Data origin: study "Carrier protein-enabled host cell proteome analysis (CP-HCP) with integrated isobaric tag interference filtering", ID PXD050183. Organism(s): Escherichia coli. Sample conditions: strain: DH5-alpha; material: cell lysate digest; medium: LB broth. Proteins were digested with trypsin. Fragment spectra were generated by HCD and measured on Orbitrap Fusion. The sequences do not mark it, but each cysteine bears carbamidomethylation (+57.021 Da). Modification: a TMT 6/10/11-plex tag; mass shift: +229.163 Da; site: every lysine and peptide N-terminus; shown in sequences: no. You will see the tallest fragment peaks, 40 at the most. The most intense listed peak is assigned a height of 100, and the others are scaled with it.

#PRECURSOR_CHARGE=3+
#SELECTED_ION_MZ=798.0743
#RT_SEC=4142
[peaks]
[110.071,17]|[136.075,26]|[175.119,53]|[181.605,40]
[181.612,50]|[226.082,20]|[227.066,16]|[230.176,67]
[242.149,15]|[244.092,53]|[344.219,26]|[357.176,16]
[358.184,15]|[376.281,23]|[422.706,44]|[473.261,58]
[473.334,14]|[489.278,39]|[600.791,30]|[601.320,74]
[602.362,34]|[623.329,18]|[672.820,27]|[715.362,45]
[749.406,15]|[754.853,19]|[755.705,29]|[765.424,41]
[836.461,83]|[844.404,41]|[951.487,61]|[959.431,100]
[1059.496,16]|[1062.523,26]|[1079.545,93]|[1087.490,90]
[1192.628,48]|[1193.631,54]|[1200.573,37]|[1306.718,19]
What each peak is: y1 (175.12), y4 (489.28), y5 (602.36), y6 (765.42), y7 (836.46), y8 (951.49), y9 (1079.55), y10 (1192.63), b2 (344.22), b3 (473.26), b4 (601.32), b5 (715.36), b6 (844.40), b7 (959.43), b8 (1087.49), b9 (1200.57), y9-17 (1062.52), a8 (1059.50), int NE-18 (226.08), int QL (242.15), int NE (244.09), int DQL (357.18), imm. Y (136.08), y10+i (1193.63)
What it could be:
1. GGEQNEDQLLQDAYLNSLR (prob. 99%)
Modified residues: only the fixed ones
Molecular formula: C98[13C]4H163N28[15N]O37
Calculated mass: 2391.1869 Da
Precursor error: +5.9 ppm
Share of listed intensity explained: 72%
Bonds covered: 15 of 18
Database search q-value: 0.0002
From protein: O-acetyl-ADP-ribose deacetylase (ymdB, P0A8D8)
Organism: Escherichia coli
Order not shown by the fragments: G1-G2, N16-L18